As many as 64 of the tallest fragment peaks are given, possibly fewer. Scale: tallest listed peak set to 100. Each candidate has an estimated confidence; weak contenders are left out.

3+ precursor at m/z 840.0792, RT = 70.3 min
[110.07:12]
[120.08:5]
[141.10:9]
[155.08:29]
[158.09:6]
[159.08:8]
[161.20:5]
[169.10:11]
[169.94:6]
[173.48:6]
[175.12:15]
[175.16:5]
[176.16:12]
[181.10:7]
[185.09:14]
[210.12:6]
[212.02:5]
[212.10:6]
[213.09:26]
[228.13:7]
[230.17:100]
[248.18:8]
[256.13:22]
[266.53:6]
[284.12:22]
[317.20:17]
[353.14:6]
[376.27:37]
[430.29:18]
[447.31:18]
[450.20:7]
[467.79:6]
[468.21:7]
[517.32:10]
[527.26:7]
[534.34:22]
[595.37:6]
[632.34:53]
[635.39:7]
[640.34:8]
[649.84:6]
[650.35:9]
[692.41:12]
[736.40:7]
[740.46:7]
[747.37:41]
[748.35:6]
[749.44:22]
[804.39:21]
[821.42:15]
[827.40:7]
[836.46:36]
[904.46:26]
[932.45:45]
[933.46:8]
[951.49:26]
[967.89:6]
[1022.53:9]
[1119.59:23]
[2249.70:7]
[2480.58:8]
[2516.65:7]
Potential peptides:
  [+229.1629]-SLSDN[+0.9840]GQPGTPDPADSGGTSAK[+229.1629] (confident, 99%)
Modifications: a TMT 6/10/11-plex tag on the N-terminus, deamidation on N5 and a TMT 6/10/11-plex tag on K22; Formula: C98[13C]8H170N26[15N]2O42; Mass error: -3.1 ppm; Intensity explained: 73%; Cleavages seen: 17 of 21; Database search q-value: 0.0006; From protein: Small subunit processome component 20 homolog (UTP20, O75691); Residues: 1732-1753; Protein's organism: Homo sapiens; Measured neutral mass: 2517.216 Da; Residues whose order the peaks leave open: P8-D12
Interpreted peaks: 230.17 -> intact tag, 632.34 -> b4+, 932.45 -> b7+, 747.37 -> b5+, 376.27 -> y1+, 836.46 -> y7+, 155.08 -> PG internal, 951.49 -> y8+, 213.09 -> PD internal, 904.46 -> a7+, 1119.59 -> y10+, 256.13 -> PGT internal, 534.34 -> y3+, 749.44 -> y6+, 284.12 -> DPA internal, 804.39 -> b6+, 430.29 -> b2+, 447.31 -> y2+, 317.20 -> b1+, 185.09 -> PD-CO internal, 692.41 -> y5+, 169.10 -> PA internal, 517.32 -> b3+, 1022.53 -> y9+, 141.10 -> PA-CO internal, 159.08 -> GT internal, 635.39 -> y4+, 468.21 -> PGTPD internal

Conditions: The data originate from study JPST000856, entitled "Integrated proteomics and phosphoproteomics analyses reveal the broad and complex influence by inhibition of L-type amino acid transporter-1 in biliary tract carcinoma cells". The sample under study is from Homo sapiens. Enzyme: trypsin. Instrument used: Q Exactive.